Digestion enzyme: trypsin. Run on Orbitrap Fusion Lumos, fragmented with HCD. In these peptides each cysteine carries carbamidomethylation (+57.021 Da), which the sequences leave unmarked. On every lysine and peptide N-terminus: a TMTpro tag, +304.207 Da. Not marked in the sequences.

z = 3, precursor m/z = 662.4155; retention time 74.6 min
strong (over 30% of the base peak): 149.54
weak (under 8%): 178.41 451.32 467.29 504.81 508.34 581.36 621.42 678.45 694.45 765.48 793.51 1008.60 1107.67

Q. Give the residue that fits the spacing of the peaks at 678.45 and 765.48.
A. Subtraction gives 87.03, which matches the residue mass of serine (S) (87.03).

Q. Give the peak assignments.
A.
451.32	y1
508.34	y2
621.42	y3
678.45	y4
765.48	y5
581.36	b2
694.45	b3
793.51	b4
1008.60	b7
1107.67	b8

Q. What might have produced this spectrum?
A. YILVTGGVISGIGK
Assignment confidence: confident

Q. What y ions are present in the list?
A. y1, y2, y3, y4 and y5.